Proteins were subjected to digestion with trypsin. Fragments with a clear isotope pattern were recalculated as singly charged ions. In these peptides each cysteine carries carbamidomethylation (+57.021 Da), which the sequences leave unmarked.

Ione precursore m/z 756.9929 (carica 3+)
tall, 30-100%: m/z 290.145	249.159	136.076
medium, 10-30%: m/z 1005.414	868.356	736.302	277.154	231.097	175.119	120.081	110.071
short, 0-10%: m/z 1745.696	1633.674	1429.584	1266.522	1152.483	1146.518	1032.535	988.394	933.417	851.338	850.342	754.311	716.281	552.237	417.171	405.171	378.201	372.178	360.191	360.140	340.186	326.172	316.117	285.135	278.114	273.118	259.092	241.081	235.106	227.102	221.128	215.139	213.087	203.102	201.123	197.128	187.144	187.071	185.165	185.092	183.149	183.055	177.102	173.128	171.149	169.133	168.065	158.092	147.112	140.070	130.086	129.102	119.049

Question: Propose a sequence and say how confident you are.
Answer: YLTEEGFYNFHNW[+15.9949]FDDR (90%)

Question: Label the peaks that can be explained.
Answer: imm H 110.07, imm F 120.08, imm Y 136.08, y1-NH3 158.09, y1 175.12, int EG 187.07, int LT-CO 187.14, int LT-H2O 197.13, int TE-CO 203.10, int TE-H2O 213.09, int LT 215.14, int TE 231.10, int EE-H2O 241.08, a2 249.16, int EE 259.09, y2-NH3 273.12, b2 277.15, int YN 278.11, int FH 285.14, y2 290.15, int TEE 360.14, b3-H2O 360.19, b3 378.20, y3 405.17, y4 552.24, y5-H2O 736.30, y5 754.31, y6-H2O 850.34, y6 868.36, y7-NH3 988.39, y7 1005.41, y8 1152.48, y9 1266.52, y10 1429.58, y12 1633.67, y13-NH3 1745.70

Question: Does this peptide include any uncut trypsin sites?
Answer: Missed sites: 0.